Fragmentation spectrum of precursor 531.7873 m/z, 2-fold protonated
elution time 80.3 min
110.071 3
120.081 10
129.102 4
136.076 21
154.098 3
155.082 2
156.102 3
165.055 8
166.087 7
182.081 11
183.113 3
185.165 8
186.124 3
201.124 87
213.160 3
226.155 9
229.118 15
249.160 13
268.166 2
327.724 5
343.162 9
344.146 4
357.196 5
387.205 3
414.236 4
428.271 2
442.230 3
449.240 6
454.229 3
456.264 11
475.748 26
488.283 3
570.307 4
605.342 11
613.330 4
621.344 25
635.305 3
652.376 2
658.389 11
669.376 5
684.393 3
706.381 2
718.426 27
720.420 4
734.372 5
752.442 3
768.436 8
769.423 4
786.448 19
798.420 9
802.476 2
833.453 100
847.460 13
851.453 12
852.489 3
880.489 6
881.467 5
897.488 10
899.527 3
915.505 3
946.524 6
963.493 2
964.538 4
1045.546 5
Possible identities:
* VENVPKMVF [0.99]
Modified residues: none | Chemical formula: C49H79N11O13S | Theoretical neutral mass: 1061.5580 Da | Explained intensity: 31% | Cleavages seen: 6 of 8 | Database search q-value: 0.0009 | Protein: PHD finger protein 20-like protein 1 (PHF20L1, A8MW92) | Residues: 244-252 | Taxon: Homo sapiens | Residues the ladder does not order: P5-M7
Explained peaks: imm(F) = 120.081 | y1 = 166.087 | a2 = 201.124 | b2 = 229.118 | b3 = 343.162 | int. PKM = 357.196 | a4 = 414.236 | b4 = 442.230 | int. VPKM = 456.264 | y5 = 621.344 | b7 = 798.420 | b8 = 897.488 | y8 = 963.493
Likely also present: DIDIRPGLY/2 at m/z 531.29, with y1 = 182.081 | b3 = 344.146 | y4 = 449.240 | y5 = 605.342 | b5 = 613.330 | y6 = 718.426 | y7 = 833.453 | b8 = 880.489

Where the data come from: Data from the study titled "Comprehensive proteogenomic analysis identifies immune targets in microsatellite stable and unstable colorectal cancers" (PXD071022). The analysed material came from Homo sapiens. The sample: material: primary tumor tissue (colon); clinical group: colorectal signet ring cell carcinoma; extract: HLA class I peptides (W6/32 immunoprecipitation). Digestion enzyme: none used. Instrument of acquisition: Orbitrap Ascend.